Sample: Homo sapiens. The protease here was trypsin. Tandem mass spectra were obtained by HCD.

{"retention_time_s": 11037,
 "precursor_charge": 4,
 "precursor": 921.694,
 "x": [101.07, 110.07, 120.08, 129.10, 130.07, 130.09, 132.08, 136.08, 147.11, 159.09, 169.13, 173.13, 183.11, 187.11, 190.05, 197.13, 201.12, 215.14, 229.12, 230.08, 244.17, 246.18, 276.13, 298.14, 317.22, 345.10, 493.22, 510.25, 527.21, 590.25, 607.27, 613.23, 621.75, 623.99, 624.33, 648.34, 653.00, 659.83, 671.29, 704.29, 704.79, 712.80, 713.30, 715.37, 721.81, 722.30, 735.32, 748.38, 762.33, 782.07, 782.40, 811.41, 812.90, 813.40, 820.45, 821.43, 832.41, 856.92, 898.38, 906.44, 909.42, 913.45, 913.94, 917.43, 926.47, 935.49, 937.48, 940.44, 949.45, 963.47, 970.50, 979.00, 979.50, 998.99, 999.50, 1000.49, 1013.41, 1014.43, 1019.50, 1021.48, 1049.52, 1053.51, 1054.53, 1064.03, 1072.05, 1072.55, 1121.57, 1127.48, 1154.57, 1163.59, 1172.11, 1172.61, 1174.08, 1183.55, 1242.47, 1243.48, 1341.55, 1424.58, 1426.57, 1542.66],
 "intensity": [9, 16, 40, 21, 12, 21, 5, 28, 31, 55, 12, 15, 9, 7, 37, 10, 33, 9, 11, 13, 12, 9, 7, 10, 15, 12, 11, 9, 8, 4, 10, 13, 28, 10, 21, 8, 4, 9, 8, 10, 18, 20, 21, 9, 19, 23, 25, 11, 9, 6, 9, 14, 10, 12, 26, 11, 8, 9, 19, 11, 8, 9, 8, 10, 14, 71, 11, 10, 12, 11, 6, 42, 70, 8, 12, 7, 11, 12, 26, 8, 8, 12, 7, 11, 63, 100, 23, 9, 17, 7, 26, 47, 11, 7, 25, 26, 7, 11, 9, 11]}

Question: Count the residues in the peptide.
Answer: 30 residues.

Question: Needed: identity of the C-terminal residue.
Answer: Lysine [K].

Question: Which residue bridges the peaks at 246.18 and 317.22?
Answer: The separation is 71.04, consistent with alanine (A) at residue mass 71.04.

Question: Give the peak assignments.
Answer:
immonium Q: 101.07
immonium H: 110.07
immonium F: 120.08
y1-H2O: 129.10
y1-NH3: 130.09
immonium Y: 136.08
y1: 147.11
immonium W: 159.09
internal-VT-CO: 173.13
internal-VT-H2O: 183.11
b1: 190.05
internal-VT: 201.12
internal-DN: 230.08
y2: 246.18
y3: 317.22
internal-DND: 345.10
b3: 493.22
b4-NH3: 590.25
b4: 607.27
b9-NH3^2: 613.23
b9^2: 621.75
y16^3: 623.99
y16^3+i: 624.33
y6: 648.34
y17^3: 653.00
y11^2: 659.83
b10^2: 671.29
b11-H2O^2: 712.80
b11-NH3^2: 713.30
b11^2: 721.81
b11^2+i: 722.30
b5: 735.32
b12-H2O^2: 762.33
y7: 811.41
b6: 898.38
precursor-NH3^4: 917.43
y16-H2O^2: 926.47
y16^2: 935.49
y8: 940.44
y17-NH3^2: 970.50
y17^2: 979.00
y17^2+i: 979.50
b7: 1013.41
y18^2: 1072.05
y18^2+i: 1072.55
y19^2: 1121.57
b8: 1127.48
y10-H2O: 1163.59
y20^2: 1172.11
y20^2+i: 1172.61
b19^2: 1183.55
b9: 1242.47
b10: 1341.55
b11-H2O: 1424.58

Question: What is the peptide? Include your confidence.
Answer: (+42.01)-M(+15.99)FRNQYDNDVTVWSPQGRIHQIEYAMEAVK
Assignment confidence: almost certain

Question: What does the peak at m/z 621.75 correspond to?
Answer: Ion b9^2 is the peak at m/z 621.75: the first 9 residues (MFRNQYDND), charge 2+.

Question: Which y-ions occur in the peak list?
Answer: y1, y2, y3, y6, y7, y8, y11, y16, y17, y18, y19 and y20.